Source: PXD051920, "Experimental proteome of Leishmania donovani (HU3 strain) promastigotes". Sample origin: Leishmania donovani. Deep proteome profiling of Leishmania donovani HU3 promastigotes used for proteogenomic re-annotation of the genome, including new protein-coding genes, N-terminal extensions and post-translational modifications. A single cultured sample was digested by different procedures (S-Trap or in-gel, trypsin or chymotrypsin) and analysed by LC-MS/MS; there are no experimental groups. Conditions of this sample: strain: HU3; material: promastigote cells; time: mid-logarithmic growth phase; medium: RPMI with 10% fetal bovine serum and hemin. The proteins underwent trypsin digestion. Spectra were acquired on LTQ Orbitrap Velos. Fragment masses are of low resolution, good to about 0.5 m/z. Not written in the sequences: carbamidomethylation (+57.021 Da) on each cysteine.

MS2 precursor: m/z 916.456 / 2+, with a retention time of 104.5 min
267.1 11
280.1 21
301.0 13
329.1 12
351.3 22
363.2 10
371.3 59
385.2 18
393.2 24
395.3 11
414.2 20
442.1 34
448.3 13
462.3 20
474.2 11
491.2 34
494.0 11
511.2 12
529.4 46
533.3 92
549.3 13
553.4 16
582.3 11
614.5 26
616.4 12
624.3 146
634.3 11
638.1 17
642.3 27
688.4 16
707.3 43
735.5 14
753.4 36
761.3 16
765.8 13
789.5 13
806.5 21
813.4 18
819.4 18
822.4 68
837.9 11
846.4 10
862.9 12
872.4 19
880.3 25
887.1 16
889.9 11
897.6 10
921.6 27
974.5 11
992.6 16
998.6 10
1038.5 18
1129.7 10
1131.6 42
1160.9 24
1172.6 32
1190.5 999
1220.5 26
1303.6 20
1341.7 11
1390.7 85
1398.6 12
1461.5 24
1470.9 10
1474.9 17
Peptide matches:
1. PLCASIPATVDTDTNTR	0.99
Formula: C75H126N22O29S; Theoretical neutral mass: 1830.8782 Da; Explained intensity: 65%; Cleavages seen: 8 of 16; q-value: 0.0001; Protein's organism: Leishmania donovani; Precursor neutral mass: 1830.897 Da
Explained peaks:
y11+	1190.5
b6-H2O+	624.3
y13+	1390.7
y7+	822.4
b3+	371.3
b5+	529.4
y6+	707.3
y4+	491.2
b4+	442.1
y11-H2O+	1172.6
b6+	642.3
y8+	921.6
a6+	614.5
y14+	1461.5